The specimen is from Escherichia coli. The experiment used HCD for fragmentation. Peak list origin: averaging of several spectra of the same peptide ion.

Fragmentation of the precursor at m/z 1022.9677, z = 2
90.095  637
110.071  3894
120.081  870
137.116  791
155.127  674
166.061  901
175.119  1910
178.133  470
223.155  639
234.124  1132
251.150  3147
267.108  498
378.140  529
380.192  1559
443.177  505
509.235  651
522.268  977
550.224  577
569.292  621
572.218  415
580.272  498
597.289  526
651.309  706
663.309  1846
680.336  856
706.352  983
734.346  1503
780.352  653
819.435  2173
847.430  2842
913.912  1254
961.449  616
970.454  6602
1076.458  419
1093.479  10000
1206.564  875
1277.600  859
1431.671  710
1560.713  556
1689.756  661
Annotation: y1 175.119; y4 522.268; y5 651.309; y6 780.352; y9 1093.479; y10 1206.564; y11 1277.600; b2 251.150; b3 380.192; b4 509.235; b5 580.272; y9-NH3 1076.458; a2 223.155; internal-HE 267.108; internal-PSEE 443.177; internal-PSEEE 572.218; imm(H) 110.071; imm(F) 120.081
Peptide candidates:
1) LHEEAM(cam)ALPSEEEFAER [very high]
Calculated mass: 2043.9208 Da
Matched intensity: 51%
Backbone bonds with an ion: 11 of 16
Protein match: Ribonuclease E (rne, P21513)
Organism: Escherichia coli
Stretches of unproven order: L1-H2, P9-E11, F14-E16